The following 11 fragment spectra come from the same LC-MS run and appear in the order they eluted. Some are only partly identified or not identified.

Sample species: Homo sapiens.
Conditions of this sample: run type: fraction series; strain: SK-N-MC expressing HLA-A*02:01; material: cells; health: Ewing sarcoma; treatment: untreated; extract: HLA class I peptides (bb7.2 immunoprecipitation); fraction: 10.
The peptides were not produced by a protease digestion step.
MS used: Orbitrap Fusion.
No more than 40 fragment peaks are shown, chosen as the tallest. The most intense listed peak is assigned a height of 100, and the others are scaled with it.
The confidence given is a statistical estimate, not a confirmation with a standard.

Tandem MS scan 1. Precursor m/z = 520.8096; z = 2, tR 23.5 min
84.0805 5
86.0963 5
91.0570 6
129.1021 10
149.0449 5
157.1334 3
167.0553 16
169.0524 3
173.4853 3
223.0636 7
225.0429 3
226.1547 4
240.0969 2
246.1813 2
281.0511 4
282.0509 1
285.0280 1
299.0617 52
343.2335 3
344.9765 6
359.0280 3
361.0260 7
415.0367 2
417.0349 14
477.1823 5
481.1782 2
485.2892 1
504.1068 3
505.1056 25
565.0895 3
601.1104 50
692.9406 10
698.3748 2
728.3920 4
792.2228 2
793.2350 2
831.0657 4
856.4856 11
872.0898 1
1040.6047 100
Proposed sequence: ALKEQQPKV (80%)
Precursor neutral mass: 1039.605 Da
Peak identities: y2 246.1813 | y3 343.2335 | y6 728.3920 | y7 856.4856 | y8^2 485.2892 | b6 698.3748 | a2 157.1334 | precursor 1040.6047 | immonium K-17 84.0805 | immonium L/I 86.0963

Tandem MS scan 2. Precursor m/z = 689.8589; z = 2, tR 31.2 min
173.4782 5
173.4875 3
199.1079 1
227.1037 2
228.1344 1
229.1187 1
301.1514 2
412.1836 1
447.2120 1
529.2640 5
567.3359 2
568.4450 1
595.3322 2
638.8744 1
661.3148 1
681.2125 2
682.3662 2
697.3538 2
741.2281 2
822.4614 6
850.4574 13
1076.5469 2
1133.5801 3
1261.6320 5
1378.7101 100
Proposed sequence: PRQNVSPAPEGQV (99%)
Protein's organism: Homo sapiens
Precursor neutral mass: 1377.703 Da
Peak identities: y5 529.2640 | y7 697.3538 | b5 595.3322 | b6 682.3662 | b8 850.4574 | b10 1076.5469 | b11 1133.5801 | b12 1261.6320 | y2-18 228.1344 | y2-17 229.1187 | a5 567.3359 | a8 822.4614 | precursor 1378.7101 | int NVS 301.1514 | int PEGQ 412.1836

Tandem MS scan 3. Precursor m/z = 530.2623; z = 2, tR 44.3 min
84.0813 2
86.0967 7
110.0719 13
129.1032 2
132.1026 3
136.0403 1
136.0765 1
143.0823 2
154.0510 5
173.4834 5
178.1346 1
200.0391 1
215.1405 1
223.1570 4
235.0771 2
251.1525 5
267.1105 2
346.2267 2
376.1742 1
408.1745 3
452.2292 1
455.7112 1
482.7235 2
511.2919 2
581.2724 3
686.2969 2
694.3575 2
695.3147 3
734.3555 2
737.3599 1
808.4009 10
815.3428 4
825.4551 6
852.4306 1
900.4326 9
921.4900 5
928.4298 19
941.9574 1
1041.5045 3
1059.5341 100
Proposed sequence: SM(ox)NTVHEIL (80%)
Precursor neutral mass: 1058.510 Da
Peak identities: y1 132.1026 | y4 511.2919 | y7 825.4551 | b2 235.0771 | b6 686.2969 | b7 815.3428 | b7^2 408.1745 | b8 928.4298 | b8-18^2 455.7112 | a8 900.4326 | int NTVH 452.2292 | immonium L/I 86.0967 | immonium H 110.0719

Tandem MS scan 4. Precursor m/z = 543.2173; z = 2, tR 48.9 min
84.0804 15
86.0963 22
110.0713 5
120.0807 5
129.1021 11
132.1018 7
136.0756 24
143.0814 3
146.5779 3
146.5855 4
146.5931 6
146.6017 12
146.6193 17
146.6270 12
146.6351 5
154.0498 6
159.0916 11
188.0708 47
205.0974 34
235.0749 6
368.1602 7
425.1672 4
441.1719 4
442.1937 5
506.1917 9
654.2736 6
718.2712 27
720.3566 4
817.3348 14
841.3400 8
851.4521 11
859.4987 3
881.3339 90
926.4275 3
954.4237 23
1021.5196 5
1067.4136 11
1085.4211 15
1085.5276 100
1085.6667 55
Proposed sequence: KM(ox)DDPDYW (75%)
Precursor neutral mass: 1084.420 Da
Peak identities: y1 205.0974 | y2 368.1602 | b4 506.1917 | b6 718.2712 | b7 881.3339 | b7^2 441.1719 | b4-64 442.1937 | b6-64 654.2736 | b7-64 817.3348 | precursor 1085.4211 | immonium K-17 84.0804 | immonium Y 136.0756 | immonium W 159.0916

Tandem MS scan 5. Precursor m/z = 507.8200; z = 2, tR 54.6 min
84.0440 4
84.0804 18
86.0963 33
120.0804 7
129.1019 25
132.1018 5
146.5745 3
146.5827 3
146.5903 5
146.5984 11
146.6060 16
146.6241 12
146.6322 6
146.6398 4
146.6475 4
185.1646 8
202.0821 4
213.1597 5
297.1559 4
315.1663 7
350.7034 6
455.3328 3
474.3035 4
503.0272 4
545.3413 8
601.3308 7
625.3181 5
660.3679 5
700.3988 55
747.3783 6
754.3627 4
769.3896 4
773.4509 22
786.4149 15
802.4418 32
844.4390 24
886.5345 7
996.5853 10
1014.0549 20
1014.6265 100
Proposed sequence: unidentified
Precursor neutral mass: 1013.625 Da

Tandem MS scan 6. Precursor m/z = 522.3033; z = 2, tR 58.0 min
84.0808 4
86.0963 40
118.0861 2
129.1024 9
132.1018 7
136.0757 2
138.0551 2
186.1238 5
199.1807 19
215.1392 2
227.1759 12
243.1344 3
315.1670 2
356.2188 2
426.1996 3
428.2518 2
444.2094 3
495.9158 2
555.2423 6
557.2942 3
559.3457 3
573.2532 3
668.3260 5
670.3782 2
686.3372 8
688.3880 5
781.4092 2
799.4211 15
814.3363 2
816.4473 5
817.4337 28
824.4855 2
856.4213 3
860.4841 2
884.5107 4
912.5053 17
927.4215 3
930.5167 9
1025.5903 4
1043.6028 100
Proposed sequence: LLEEAKDLL (55%); ILEEGKEIL (35%)
Another sequence also explains some of the peaks.
Precursor neutral mass: 1042.592 Da
Peak identities, assuming the first: y1 132.1018 | y5 559.3457 | y6 688.3880 | y7 817.4337 | y8 930.5167 | b2 227.1759 | b3 356.2188 | b7 799.4211 | b8 912.5053 | y6-18 670.3782 | b7-18 781.4092 | a2 199.1807 | a8 884.5107 | precursor 1043.6028 | int LE-28 215.1392 | int LE 243.1344 | int AKD 315.1670 | int AKDL 428.2518 | int EAKD 444.2094 | immonium K-17 84.0808 | immonium L/I 86.0963

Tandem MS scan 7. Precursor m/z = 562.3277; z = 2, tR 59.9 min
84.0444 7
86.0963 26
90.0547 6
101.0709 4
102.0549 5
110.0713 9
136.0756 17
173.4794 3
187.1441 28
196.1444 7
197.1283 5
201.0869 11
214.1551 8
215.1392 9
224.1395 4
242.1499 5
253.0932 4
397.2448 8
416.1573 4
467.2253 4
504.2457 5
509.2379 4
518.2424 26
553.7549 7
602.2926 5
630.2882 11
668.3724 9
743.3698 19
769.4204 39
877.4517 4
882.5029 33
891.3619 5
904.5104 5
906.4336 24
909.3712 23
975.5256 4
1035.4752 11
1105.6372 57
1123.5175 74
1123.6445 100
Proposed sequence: QLITDRPPAI (90%)
Protein's organism: Homo sapiens
Precursor neutral mass: 1122.641 Da
Peak identities: y4 397.2448 | y6 668.3724 | y7 769.4204 | y8 882.5029 | b2 242.1499 | b2-18 224.1395 | b9-17 975.5256 | a1 101.0709 | a2 214.1551 | precursor 1123.6445 | immonium Q-17 84.0444 | immonium L/I 86.0963
Probably mixed in: TLDHYLYEA [z=2] - y1 90.0547 | b2 215.1392 | b4 467.2253 | b5 630.2882 | b6 743.3698 | b7 906.4336 | b8 1035.4752

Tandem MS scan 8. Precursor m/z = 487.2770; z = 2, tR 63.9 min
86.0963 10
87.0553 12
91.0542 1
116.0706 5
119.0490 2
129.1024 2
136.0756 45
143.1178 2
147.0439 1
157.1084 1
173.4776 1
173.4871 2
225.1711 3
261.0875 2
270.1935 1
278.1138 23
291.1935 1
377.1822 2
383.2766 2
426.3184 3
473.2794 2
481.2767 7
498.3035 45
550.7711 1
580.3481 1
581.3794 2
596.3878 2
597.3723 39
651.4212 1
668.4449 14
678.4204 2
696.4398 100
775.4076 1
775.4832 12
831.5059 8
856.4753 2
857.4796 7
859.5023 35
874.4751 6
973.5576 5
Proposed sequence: not identified
Precursor neutral mass: 972.539 Da

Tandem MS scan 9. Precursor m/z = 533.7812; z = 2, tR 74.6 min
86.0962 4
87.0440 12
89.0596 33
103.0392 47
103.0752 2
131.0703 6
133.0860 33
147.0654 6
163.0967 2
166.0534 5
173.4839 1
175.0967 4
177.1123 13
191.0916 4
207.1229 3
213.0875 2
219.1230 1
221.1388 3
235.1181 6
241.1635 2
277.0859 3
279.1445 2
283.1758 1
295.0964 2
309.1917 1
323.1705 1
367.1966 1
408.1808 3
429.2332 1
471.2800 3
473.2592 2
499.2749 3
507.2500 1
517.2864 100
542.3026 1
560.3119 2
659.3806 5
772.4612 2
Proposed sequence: not identified
Precursor neutral mass: 1065.548 Da

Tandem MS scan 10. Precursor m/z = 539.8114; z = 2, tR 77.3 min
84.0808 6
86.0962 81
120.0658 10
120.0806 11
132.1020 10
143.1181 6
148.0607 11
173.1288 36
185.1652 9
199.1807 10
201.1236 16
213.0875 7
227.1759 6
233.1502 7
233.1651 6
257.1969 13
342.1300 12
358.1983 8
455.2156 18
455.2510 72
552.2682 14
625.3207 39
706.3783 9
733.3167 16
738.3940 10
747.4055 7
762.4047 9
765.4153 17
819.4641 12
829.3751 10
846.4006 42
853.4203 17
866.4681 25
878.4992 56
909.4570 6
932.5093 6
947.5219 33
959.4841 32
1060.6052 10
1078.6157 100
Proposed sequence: SILTKFQEL (70%)
Precursor neutral mass: 1077.608 Da
Peak identities: y1 132.1020 | y6 765.4153 | y7 878.4992 | b2 201.1236 | b8 947.5219 | y6-18 747.4055 | a2 173.1288 | precursor 1078.6157 | immonium K-17 84.0808 | immonium L/I 86.0962 | immonium F 120.0806

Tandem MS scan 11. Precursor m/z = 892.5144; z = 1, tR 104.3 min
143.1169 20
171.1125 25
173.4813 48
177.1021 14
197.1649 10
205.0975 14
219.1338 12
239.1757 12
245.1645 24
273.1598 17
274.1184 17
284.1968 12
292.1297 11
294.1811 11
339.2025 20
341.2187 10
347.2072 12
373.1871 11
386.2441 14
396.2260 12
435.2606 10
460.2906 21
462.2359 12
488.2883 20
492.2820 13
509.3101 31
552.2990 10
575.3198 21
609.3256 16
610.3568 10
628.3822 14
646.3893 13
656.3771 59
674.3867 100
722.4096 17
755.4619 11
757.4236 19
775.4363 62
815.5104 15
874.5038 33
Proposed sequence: GILGFSVTV (98%)
Protein's organism: Homo sapiens
Precursor neutral mass: 891.507 Da
Peak identities: y2 219.1338 | y5 552.2990 | y6 609.3256 | y7 722.4096 | b2 171.1125 | b3 284.1968 | b4 341.2187 | b5 488.2883 | b6 575.3198 | b7 674.3867 | b8 775.4363 | b7-18 656.3771 | b8-18 757.4236 | a2 143.1169 | a5 460.2906 | a7 646.3893 | precursor-18 874.5038 | int GF-28 177.1021 | int GF 205.0975 | int GFS-18 274.1184 | int GFS 292.1297